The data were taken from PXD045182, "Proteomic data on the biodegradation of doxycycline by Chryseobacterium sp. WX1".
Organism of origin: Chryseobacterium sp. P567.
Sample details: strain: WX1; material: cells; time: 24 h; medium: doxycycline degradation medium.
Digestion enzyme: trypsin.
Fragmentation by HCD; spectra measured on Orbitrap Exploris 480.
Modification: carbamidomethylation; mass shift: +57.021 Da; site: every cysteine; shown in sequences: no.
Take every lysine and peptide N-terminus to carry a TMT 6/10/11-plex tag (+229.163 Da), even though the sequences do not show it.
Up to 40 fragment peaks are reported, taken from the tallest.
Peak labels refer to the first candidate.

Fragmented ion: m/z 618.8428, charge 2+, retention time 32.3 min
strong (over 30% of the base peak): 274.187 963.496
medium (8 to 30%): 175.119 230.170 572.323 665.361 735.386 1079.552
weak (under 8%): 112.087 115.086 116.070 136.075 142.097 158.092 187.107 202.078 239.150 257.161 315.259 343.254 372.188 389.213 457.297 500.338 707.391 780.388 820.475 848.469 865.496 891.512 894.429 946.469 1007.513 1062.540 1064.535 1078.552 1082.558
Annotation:
ion	m/z
immonium R-NH3	112.087
immonium Y	136.075
y1-NH3	158.092
y1	175.119
tag ion	230.170
y2-NH3	257.161
y2	274.187
a1	315.259
b1	343.254
y3-NH3	372.188
y3	389.213
b2	457.297
b3	572.323
y5	665.361
a4	707.391
b4	735.386
y6	780.388
a5	820.475
b5	848.469
y7	894.429
b6-NH3	946.469
b6	963.496
Plausible peptides:
1. LNDYLDVR (99%)
Mods: only the fixed ones
Chemical formula: C52[13C]4H90N13[15N]O17
Calculated mass: 1235.6713 Da
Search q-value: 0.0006
Stretches of unproven order: none